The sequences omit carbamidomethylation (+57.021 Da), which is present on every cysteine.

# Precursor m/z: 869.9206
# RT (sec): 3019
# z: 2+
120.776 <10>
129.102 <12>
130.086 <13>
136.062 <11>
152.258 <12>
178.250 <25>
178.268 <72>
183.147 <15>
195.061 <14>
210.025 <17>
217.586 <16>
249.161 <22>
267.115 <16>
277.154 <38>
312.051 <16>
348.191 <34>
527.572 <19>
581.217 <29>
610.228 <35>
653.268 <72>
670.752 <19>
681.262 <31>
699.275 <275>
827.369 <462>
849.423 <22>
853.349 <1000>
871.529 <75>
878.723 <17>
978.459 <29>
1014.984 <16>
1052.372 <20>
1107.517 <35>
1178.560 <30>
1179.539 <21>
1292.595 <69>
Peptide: LYAVNAEECTTLQAR
Posterior probability: 90%
Modified residues: only the fixed ones | Calculated mass: 1737.8356 Da | Bond coverage: 7 of 14 | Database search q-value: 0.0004 | Taxon: Mus musculus | Order not fixed by the main ion series: L1-Y2, C9-R15
Ions assigned: y7 849.423, y8 978.459, y9 1107.517, y10 1178.560, y11 1292.595, b2 277.154, b3 348.191, a2 249.161

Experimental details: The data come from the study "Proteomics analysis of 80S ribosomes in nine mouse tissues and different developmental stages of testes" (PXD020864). This one is from Mus musculus. Proteins were proteolysed with trypsin. Instrument used: Orbitrap Fusion Lumos. Fragmentation used: HCD.